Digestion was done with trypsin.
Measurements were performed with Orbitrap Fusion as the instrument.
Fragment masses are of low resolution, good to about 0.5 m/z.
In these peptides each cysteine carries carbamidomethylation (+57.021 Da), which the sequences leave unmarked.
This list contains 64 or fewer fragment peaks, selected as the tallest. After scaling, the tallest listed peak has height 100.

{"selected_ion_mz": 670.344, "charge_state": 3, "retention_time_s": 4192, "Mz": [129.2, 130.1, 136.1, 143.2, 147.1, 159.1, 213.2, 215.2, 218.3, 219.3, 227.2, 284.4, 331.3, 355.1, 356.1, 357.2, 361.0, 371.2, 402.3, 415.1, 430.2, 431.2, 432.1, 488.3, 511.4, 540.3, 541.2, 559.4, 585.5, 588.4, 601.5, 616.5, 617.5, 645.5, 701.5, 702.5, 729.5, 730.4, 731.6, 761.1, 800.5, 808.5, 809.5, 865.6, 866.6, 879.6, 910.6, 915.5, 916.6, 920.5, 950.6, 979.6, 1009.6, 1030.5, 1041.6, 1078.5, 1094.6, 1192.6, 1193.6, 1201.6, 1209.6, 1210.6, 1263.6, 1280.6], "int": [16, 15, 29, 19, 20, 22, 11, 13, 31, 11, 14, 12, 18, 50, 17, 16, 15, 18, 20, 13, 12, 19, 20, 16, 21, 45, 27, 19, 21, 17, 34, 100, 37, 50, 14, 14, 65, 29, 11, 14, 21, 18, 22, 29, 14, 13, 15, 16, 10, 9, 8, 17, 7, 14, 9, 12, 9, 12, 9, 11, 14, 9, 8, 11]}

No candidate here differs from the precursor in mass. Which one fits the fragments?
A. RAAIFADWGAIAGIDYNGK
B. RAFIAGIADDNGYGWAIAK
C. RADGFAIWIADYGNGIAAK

B.

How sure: almost certain, 99%
Interpreted peaks:
129.2 → a1 or y1-18
136.1 → imm(Y)
147.1 → y1
159.1 → imm(W)
218.3 → y2
331.3 → y3
402.3 → y4
488.3 → b4
559.4 → b5
588.4 → y5
601.5 → b12(2+)
616.5 → b6
617.5 → b6+i
645.5 → y6
701.5 → a7
729.5 → b7
730.4 → b7+i
800.5 → b8
808.5 → y7
865.6 → y8
866.6 → y8+i
915.5 → b9
916.6 → b9+i
979.6 → y9
1030.5 → b10
1094.6 → y10
1192.6 → y11-17
1193.6 → y11-17+i
1201.6 → b12
1209.6 → y11
1210.6 → y11+i
1263.6 → y12-17
1280.6 → y12